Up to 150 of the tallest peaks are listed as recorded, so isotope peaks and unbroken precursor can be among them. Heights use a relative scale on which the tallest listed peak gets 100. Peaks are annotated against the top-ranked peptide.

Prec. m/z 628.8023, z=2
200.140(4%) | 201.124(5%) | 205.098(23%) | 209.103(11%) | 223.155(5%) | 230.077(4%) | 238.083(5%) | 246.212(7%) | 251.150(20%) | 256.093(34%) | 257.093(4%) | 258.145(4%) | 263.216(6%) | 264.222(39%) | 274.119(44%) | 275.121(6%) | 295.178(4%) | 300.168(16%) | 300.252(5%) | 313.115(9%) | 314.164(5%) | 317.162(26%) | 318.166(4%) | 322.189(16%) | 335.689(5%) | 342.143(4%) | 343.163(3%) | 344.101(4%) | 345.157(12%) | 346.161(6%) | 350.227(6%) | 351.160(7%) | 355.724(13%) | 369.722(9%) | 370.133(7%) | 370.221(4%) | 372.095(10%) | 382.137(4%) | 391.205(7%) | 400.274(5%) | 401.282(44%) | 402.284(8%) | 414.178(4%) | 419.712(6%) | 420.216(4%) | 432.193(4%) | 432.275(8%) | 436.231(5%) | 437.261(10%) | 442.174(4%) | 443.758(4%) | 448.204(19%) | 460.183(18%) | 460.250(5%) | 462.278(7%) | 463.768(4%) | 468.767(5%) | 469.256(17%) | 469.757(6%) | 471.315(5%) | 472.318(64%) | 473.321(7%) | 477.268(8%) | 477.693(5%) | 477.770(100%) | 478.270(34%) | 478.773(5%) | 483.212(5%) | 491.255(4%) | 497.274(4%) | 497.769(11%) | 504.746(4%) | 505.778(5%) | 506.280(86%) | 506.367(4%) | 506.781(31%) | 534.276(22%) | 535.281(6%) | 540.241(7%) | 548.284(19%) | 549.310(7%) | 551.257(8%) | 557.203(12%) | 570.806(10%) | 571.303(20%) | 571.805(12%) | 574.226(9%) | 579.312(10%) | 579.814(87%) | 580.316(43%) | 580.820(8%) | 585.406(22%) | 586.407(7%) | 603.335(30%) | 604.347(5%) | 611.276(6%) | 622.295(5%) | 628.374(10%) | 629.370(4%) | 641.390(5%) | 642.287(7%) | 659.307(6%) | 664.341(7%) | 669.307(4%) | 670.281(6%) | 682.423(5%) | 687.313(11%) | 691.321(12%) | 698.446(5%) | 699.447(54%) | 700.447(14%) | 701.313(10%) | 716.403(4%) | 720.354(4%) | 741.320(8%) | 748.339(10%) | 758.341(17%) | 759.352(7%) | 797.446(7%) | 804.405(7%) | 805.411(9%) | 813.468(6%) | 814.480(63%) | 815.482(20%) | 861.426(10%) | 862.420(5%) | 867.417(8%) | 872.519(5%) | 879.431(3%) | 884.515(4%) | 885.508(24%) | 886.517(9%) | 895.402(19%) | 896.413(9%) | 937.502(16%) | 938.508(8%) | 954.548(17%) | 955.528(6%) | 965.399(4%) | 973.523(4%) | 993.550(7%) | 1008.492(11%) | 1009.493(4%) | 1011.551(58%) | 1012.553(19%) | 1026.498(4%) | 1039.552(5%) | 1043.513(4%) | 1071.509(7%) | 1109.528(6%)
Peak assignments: 205.098 = b2, 209.103 = internal AH, 223.155 = internal HL-28, 230.077 = internal DN, 246.212 = y2-18, 251.150 = internal HL, 264.222 = y2, 274.119 = b3-98, 275.121 = b3-98 isotope, 322.189 = internal IAH, 343.163 = internal DNI, 344.101 = a3, 345.157 = b4-98, 346.161 = b4-98 isotope, 350.227 = y6^2+, 372.095 = b3, 401.282 = y3, 402.284 = y3 isotope, 436.231 = internal NIAH, 448.204 = b9-98^2+, 460.183 = b5-98, 472.318 = y4, 473.321 = y4 isotope, 477.770 = y9-98^2+, 478.270 = y9-98^2+ isotope, 478.773 = y9-98^2+ 2nd isotope, 504.746 = b10-98^2+, 506.280 = y10-98^2+, 506.781 = y10-98^2+ isotope, 574.226 = b6-98, 579.814 = p-98^2+, 580.316 = p-98^2+ isotope, 580.820 = p-98^2+ 2nd isotope, 585.406 = y5, 586.407 = y5 isotope, 682.423 = y6-17, 687.313 = b7-98, 699.447 = y6, 700.447 = y6 isotope, 758.341 = b8-98, 759.352 = b8-98 isotope, 797.446 = y7-17, 814.480 = y7, 815.482 = y7 isotope, 885.508 = y8, 886.517 = y8 isotope, 895.402 = b9-98, 896.413 = b9-98 isotope, 1008.492 = b10-98, 1009.493 = b10-98 isotope, 1011.551 = y10-98, 1012.553 = y10-98 isotope, 1109.528 = y10
Hits:
- FGS[Phospho]ADNIAHLK[Label:2H(4)] | 0.99
Calculated monoisotopic mass: 1255.5900 Da
Matched intensity: 61%
Cleavages seen: 9 of 10
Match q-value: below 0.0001
Order taken from the database: L10-K11

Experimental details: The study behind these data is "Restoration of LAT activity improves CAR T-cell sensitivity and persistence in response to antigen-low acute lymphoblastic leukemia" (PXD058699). Biological source: Homo sapiens. SDS/TCEP lysis, SP3 digestion with Lys-C/trypsin, TiO2 then Fe-NTA phosphopeptide enrichment, high-pH C18 fractionation into 12 concatenated fractions; SILAC (light/medium/heavy) analysed on Q Exactive HF-X. Recorded for this sample: strain: Jurkat (CD22BBz CAR clone) co-incubated with NALM6; material: cells; time: 15 min co-incubation; extract: phosphopeptides (TiO2 and Fe-NTA enrichment); fraction: high pH fraction 5. The peptides come from proteins digested with trypsin. MS instrument: Q Exactive HF-X | fragmentation: HCD.